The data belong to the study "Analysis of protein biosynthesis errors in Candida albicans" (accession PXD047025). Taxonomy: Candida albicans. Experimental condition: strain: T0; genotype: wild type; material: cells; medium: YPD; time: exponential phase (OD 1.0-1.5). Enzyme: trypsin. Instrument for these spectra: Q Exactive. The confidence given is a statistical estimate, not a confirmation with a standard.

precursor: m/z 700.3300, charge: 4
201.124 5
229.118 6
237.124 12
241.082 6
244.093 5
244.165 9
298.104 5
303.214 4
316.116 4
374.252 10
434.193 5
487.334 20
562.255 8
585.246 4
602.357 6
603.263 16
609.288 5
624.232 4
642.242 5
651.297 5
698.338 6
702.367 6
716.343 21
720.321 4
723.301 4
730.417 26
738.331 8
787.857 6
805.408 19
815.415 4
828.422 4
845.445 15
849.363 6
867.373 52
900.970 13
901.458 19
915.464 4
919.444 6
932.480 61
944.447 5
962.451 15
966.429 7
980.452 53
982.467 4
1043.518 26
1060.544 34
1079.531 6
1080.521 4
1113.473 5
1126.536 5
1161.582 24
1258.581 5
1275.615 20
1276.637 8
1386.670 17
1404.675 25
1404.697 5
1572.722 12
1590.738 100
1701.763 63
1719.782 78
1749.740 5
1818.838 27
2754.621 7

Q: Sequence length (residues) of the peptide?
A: The peptide has 24 residues.

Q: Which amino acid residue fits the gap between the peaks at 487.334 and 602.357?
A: Gap: 115.023 | Match: aspartate (D) | Residue mass: 115.027

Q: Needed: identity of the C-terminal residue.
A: Lysine, symbol K.

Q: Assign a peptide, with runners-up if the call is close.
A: TYKEESELVEGEENTQSDQDIARK (confidence 99%)

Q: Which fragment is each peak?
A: internal VE-CO at 201.12, internal VE at 229.12, a2+ at 237.12, internal EN at 244.09, internal EGE-H2O at 298.10, y2+ at 303.21, internal EGE at 316.12, y3+ at 374.25, b7++ at 434.19, y4+ at 487.33, y5+ at 602.36, b5+ at 651.30, b6-H2O+ at 720.32, y6+ at 730.42, b6+ at 738.33, y7-NH3+ at 828.42, y7+ at 845.45, b7-H2O+ at 849.36, b7+ at 867.37, y8-NH3+ at 915.46, y8+ at 932.48, b8-H2O+ at 962.45, b8+ at 980.45, y9-NH3+ at 1043.52, y9+ at 1060.54, b9+ at 1079.53, y10+ at 1161.58, y11-NH3+ at 1258.58, y11+ at 1275.62, y12-H2O+ at 1386.67, y12+ at 1404.68, y14-H2O+ at 1572.72, y14+ at 1590.74, y15-H2O+ at 1701.76, y15+ at 1719.78, y16+ at 1818.84

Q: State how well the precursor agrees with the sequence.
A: The calculated m/z equals 700.3295; accordingly, the error equals +0.7 ppm.